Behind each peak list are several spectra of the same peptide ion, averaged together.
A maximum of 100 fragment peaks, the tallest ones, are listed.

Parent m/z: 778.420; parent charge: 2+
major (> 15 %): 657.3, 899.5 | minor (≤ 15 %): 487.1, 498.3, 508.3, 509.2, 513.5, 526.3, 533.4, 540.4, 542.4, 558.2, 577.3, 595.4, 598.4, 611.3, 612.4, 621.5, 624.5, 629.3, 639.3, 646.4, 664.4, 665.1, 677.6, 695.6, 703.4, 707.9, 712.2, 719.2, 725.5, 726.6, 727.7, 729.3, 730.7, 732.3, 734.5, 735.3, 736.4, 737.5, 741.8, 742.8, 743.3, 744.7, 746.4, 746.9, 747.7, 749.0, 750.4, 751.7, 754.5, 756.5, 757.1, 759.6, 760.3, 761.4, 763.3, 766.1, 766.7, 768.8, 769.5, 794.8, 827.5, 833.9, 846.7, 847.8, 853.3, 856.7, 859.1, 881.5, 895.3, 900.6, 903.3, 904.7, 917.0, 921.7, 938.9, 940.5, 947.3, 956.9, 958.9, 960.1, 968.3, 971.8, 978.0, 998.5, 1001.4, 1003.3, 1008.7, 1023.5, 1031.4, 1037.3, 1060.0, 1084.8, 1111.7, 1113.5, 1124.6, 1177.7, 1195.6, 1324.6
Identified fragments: {"646.4": "y(6)", "703.4": "y(7)", "899.5": "y(9)", "998.5": "y(10)", "558.2": "b(5)", "657.3": "b(6)", "754.5": "b(7)", "1023.5": "b(10)", "1324.6": "b(13)", "639.3": "b(6)-H2O", "900.6": "y(9) 13C"}
Rank 1: DLSELVPVGITAEGR
Reliability: high, 99%
Mods: none | Explained intensity: 46% | Cleavages seen: 7 of 14 | From protein: Inactive metallocarboxypeptidase ecm14 (ecm14, O74818) | Organism: Schizosaccharomyces pombe

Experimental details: Sample source (organism): Schizosaccharomyces pombe. Precursor fragmentation: CID. Fragment m/z values are accurate only to about 0.5.